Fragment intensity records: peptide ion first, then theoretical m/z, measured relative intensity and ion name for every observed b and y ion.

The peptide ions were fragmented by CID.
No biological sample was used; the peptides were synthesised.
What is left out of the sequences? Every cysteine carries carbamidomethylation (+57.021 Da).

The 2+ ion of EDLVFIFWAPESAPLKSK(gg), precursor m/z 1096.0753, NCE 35
348.188, int 40 (y2)
358.161, int 20 (b3)
457.229, int 20 (b4)
476.283, int 70 (y3)
589.367, int 10 (y4)
604.298, int 70 (b5)
686.420, int 300 (y5)
717.382, int 70 (b6)
757.457, int 60 (y6)
794.430, int 30 (y13^2)
844.489, int 120 (y7)
864.450, int 80 (b7)
867.964, int 90 (y14^2)
917.499, int 20 (y15^2)
973.531, int 40 (y8)
974.041, int 70 (y16^2)
1050.530, int 150 (b8)
1070.584, int 999 (y9)
1121.567, int 180 (b9)
1141.621, int 500 (y10)
1327.700, int 310 (y11)
1347.662, int 10 (b11)
1434.694, int 10 (b12)
1474.769, int 380 (y12)
1505.731, int 50 (b13)
1587.853, int 90 (y13)
1715.868, int 10 (b15)
1734.921, int 70 (y14)
1843.963, int 10 (b16)
1930.995, int 20 (b17)

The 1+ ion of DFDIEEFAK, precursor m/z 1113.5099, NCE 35
365.218, int 210 (y3)
378.130, int 160 (b3)
491.214, int 60 (b4)
494.261, int 340 (y4)
620.256, int 130 (b5)
623.304, int 360 (y5)
736.388, int 989 (y6)
749.299, int 549 (b6)
851.415, int 320 (y7)
896.367, int 460 (b7)
967.404, int 450 (b8)
998.483, int 999 (y8)

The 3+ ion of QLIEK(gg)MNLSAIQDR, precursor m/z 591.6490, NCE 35
175.119, int 20 (y1)
242.150, int 40 (b2)
266.148, int 40 (y4^2)
290.146, int 60 (y2)
301.666, int 20 (y5^2)
345.182, int 70 (y6^2)
355.234, int 50 (b3)
401.725, int 60 (y7^2)
418.204, int 340 (y3)
429.231, int 10 (b6^2)
458.746, int 40 (y8^2)
484.277, int 30 (b4)
486.253, int 30 (b7^2)
524.266, int 100 (y9^2)
531.289, int 619 (y4)
542.795, int 150 (b8^2)
602.326, int 549 (y5)
621.829, int 30 (b10^2)
645.335, int 200 (y10^2)
678.371, int 30 (b11^2)
689.358, int 999 (y6)
709.856, int 200 (y11^2)
726.414, int 20 (b5)
742.401, int 30 (b12^2)
766.398, int 360 (y12^2)
799.914, int 10 (b13^2)
802.442, int 130 (y7)
822.941, int 20 (y13^2)
857.455, int 20 (b6)
916.485, int 50 (y8)
971.498, int 10 (b7)

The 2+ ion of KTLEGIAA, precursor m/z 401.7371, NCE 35
161.092, int 410 (y2)
230.150, int 20 (b2)
274.176, int 10 (y3)
321.695, int 40 (b6^2)
331.198, int 120 (y4)
343.234, int 130 (b3)
357.213, int 460 (b7^2)
460.240, int 60 (y5)
472.277, int 190 (b4)
529.298, int 30 (b5)
573.324, int 30 (y6)
642.382, int 999 (b6)
713.419, int 689 (b7)

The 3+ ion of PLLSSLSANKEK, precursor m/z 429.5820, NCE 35
147.113, int 40 (y1)
211.144, int 180 (b2)
259.650, int 10 (y4^2)
276.155, int 30 (y2)
295.169, int 40 (y5^2)
324.228, int 40 (b3)
338.685, int 230 (y6^2)
395.227, int 50 (y7^2)
404.250, int 40 (y3)
411.260, int 100 (b4)
438.743, int 60 (y8^2)
482.259, int 270 (y9^2)
498.292, int 110 (b5)
506.295, int 30 (b10^2)
518.293, int 140 (y4)
538.801, int 999 (y10^2)
570.817, int 90 (b11^2)
589.330, int 140 (y5)
595.343, int 350 (y11^2)
611.376, int 40 (b6)
676.362, int 230 (y6)
698.408, int 10 (b7)
789.446, int 10 (y7)
876.479, int 20 (y8)
963.511, int 20 (y9)

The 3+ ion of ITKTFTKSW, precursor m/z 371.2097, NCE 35
205.097, int 10 (y1)
215.139, int 20 (b2)
449.245, int 160 (y7^2)
454.266, int 10 (b8^2)
499.769, int 999 (y8^2)
521.272, int 30 (y4)
769.388, int 40 (y6)

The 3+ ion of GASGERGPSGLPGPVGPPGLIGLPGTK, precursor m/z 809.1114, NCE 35
402.235, int 90 (y4)
476.795, int 20 (y10^2)
485.241, int 30 (b11^2)
515.319, int 10 (y5)
525.321, int 210 (y11^2)
533.767, int 40 (b12^2)
553.832, int 70 (y12^2)
558.263, int 10 (b6)
562.278, int 40 (b13^2)
572.340, int 40 (y6)
610.805, int 20 (b14^2)
651.893, int 150 (y14^2)
660.339, int 170 (b15^2)
680.403, int 40 (y15^2)
685.424, int 50 (y7)
688.849, int 320 (b16^2)
728.930, int 999 (y16^2)
737.376, int 60 (b17^2)
785.902, int 60 (b18^2)
798.508, int 30 (y8)
799.369, int 30 (b9)
855.530, int 10 (y9)
856.391, int 30 (b10)
857.499, int 20 (y19^2)
870.955, int 40 (b20^2)
927.497, int 90 (b21^2)
934.536, int 10 (y21^2)
952.583, int 50 (y10)
956.008, int 20 (b22^2)
969.475, int 490 (b11)
1012.550, int 280 (b23^2)
1049.635, int 200 (y11)
1077.108, int 10 (y23^2)
1105.618, int 20 (y24^2)
1106.657, int 140 (y12)
1123.549, int 60 (b13)
1149.134, int 10 (y25^2)
1205.725, int 10 (y13)
1302.778, int 30 (y14)
1319.670, int 30 (b15)
1359.799, int 10 (y15)
1376.692, int 60 (b16)
1456.852, int 20 (y16)